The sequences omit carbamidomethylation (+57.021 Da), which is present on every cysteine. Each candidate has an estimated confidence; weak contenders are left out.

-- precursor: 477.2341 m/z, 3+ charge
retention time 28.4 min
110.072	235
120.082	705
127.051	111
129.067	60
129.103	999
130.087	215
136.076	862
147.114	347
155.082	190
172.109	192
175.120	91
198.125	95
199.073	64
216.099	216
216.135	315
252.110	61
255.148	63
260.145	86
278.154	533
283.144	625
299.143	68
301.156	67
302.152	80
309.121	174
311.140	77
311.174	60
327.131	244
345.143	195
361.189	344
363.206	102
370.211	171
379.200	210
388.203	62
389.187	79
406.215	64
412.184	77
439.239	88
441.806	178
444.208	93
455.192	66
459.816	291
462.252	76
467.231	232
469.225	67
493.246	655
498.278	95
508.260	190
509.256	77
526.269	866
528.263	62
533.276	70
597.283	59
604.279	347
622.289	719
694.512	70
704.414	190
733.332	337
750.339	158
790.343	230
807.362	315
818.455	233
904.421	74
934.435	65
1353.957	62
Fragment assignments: 147.11 (y1), 278.15 (y2), 406.22 (y3), 493.25 (y4), 622.29 (y5), 750.34 (y6), 807.36 (y7), 904.42 (y8), 216.14 (b2), 379.20 (b3), 526.27 (b4), 469.23 (b8 2+), 129.10 (y1-H2O), 130.09 (y1-NH3), 260.15 (y2-H2O), 388.20 (y3-H2O), 389.19 (y3-NH3), 604.28 (y5-H2O), 790.34 (y7-NH3), 444.21 (y8-NH3 2+), 198.13 (b2-H2O), 361.19 (b3-H2O), 508.26 (b4-H2O), 155.08 (internal-PG), 216.10 (internal-SQ), 283.14 (internal-YF-CO), 302.15 (internal-FPG), 311.14 (internal-YF), 327.13 (internal-QES-H2O), 345.14 (internal-QES), 412.18 (internal-PGQE), 439.24 (internal-KYF), 120.08 (F immonium), 136.08 (Y immonium)
Top hit: SKYFPGQESQMK (almost certain, 99%)
Chemical formula: C63H96N16O20S; Theoretical neutral mass: 1428.6708 Da; Error: +6.8 ppm; Share of listed intensity explained: 74%; Protein: Transmembrane and ubiquitin-like domain-containing protein 2 (TMUB2, Q71RG4); Position in protein: 201-212; Protein's organism: Homo sapiens; Residues the ladder does not order: S1-K2

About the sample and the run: The sample comes from Homo sapiens. For digestion, trypsin was used. Ion dissociation was performed by HCD.